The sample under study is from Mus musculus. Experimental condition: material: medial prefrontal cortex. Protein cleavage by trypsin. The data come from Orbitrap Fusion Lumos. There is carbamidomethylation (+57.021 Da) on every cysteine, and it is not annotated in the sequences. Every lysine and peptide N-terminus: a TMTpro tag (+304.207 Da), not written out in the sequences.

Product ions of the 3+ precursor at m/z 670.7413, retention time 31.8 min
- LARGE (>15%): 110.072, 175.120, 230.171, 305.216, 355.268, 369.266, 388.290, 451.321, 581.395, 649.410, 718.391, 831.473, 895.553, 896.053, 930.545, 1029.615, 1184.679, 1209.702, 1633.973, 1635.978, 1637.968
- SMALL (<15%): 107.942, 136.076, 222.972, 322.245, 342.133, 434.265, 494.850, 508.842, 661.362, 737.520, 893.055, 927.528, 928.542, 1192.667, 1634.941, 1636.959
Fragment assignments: 1209.70 is y(12)-CH4SO, 369.27 is b(1)++, 649.41 is parent-CH4SO+++, 175.12 is y(1), 831.47 is y(8), 718.39 is y(7), 305.22 is intact tag, 930.55 is y(9), 1029.62 is y(10), 737.52 is b(1), 661.36 is y(6)
Peptide: KPM(ox)VVLGSSALQR (0.99)
Modified residues: oxidation on M3
Error: +3.4 ppm
Intensity explained: 45%
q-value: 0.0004
Protein's organism: Mus musculus
Residues whose order the peaks leave open: P2-M3, S8-Q12